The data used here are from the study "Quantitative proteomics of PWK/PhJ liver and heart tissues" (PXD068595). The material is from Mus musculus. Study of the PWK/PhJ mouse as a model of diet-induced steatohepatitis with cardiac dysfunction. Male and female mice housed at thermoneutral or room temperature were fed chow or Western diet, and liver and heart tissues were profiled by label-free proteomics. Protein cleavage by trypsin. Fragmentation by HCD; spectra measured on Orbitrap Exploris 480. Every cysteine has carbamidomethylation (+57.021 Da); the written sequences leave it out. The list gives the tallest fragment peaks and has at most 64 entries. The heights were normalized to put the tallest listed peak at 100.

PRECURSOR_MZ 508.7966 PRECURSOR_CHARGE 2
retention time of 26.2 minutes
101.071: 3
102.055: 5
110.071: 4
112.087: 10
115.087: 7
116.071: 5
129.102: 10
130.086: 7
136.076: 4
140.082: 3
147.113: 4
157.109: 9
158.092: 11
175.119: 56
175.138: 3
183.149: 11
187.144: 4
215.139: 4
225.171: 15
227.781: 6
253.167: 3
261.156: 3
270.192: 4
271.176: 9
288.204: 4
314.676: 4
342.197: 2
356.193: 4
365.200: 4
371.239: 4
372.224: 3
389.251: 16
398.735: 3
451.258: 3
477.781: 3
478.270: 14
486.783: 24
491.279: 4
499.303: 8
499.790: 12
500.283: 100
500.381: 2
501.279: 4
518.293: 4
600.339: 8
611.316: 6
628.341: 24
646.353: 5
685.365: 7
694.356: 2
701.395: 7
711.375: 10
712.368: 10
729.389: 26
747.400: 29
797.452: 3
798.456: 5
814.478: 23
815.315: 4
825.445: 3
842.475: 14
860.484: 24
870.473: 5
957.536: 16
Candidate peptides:
1) RITQETIR [high]
Elemental formula: C42H77N15O14
Calculated monoisotopic mass: 1015.5774 Da
Matched intensity: 71%
Cleavages seen: 7 of 7
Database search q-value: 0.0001
Source protein: Titin (Ttn, A2ASS6)
Protein positions: 550-557
Organism: Mus musculus
Observed mass: 1015.579 Da
Peak assignments:
101.071: 3 "Q immonium"
102.055: 5 "E immonium"
110.071: 4 "?"
112.087: 10 "R-NH3 immonium"
115.087: 7 "?"
116.071: 5 "?"
129.102: 10 "?"
130.086: 7 "?"
136.076: 4 "?"
140.082: 3 "?"
147.113: 4 "?"
157.109: 9 "y1-H2O"
158.092: 11 "y1-NH3"
175.119: 56 "y1"
175.138: 3 "?"
183.149: 11 "?"
187.144: 4 "int(IT-CO)"
215.139: 4 "int(IT)"
225.171: 15 "?"
227.781: 6 "?"
253.167: 3 "b2-NH3"
261.156: 3 "?"
270.192: 4 "b2"
271.176: 9 "y2-NH3"
288.204: 4 "y2"
314.676: 4 "b5++"
342.197: 2 "?"
356.193: 4 "b6-H2O++"
365.200: 4 "b6++"
371.239: 4 "b3"
372.224: 3 "y3-NH3"
389.251: 16 "y3"
398.735: 3 "?"
451.258: 3 "?"
477.781: 3 "?"
478.270: 14 "?"
486.783: 24 "?"
491.279: 4 "?"
499.303: 8 "b4"
499.790: 12 "p-H2O++"
500.283: 100 "p-NH3++"
500.381: 2 "?"
501.279: 4 "?"
518.293: 4 "y4"
600.339: 8 "?"
611.316: 6 "b5-NH3"
628.341: 24 "b5"
646.353: 5 "y5"
685.365: 7 "?"
694.356: 2 "?"
701.395: 7 "a6"
711.375: 10 "b6-H2O"
712.368: 10 "b6-NH3"
729.389: 26 "b6"
747.400: 29 "y6"
797.452: 3 "?"
798.456: 5 "?"
814.478: 23 "a7"
815.315: 4 "?"
825.445: 3 "b7-NH3"
842.475: 14 "b7"
860.484: 24 "y7"
870.473: 5 "?"
957.536: 16 "?"